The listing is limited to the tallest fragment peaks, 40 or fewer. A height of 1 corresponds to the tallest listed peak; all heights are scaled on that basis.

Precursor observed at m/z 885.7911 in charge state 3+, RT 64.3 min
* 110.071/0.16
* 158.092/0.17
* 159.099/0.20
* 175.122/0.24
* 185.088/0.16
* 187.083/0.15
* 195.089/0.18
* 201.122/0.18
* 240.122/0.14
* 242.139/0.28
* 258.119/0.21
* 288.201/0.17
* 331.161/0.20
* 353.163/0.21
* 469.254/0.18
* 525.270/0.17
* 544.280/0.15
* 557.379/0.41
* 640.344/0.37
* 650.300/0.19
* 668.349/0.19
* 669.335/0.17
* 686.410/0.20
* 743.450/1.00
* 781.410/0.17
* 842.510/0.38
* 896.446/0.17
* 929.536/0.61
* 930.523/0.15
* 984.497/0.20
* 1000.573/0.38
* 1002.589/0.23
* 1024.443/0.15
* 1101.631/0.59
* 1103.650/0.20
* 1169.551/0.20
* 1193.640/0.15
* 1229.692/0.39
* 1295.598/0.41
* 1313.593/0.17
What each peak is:
175.122  y1 +R
288.201  y2 +L
557.379  y5 +AVV
686.410  y6 +E
743.450  y7 +G
842.510  y8 +V
929.536  y9 +S
1000.573  y10 +A
1101.631  y11 +T
1229.692  y12 +Q
331.161  b3 +TTQ
668.349  b6 +VTH
781.410  b7 +I
896.446  b8 +D
1169.551  b11 +SAD
1313.593  b13 +GS
158.092  y1-NH3
1295.598  b13-H2O
640.344  a6
201.122  int VT
110.071  immonium H
Top hit: TTQVTHIDSADGSLQTASVGEAVVLR (almost certain)
Chemical formula: C111H187N33O42
Error: +0.1 ppm
Explained intensity: 66%
Cleavages seen: 16 of 25
Precursor neutral mass: 2654.351 Da
Stretches of unproven order: T1-Q3, V4-H6, S9-D11, G12-S13, A22-V24

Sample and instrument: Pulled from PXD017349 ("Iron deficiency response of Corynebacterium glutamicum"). Material from Corynebacterium glutamicum ATCC 13032 was analysed. The study examines how the soil bacterium Corynebacterium glutamicum adjusts its proteome to iron limitation during growth in glucose minimal medium. Wild-type cells were grown with regular (36 µM) or low (1 µM) iron in biological triplicates, with technical replicates, and harvested in late exponential phase. They were analysed by shotgun nanoLC-MS/MS and SWATH-MS quantification. Conditions of this sample: strain: ATCC 13032; genotype: wild type; material: cells; medium: glucose minimal medium; time: late exponential phase; treatment: regular iron; dose: 36 µM iron. For digestion, trypsin was used. Instrument | TripleTOF 6600.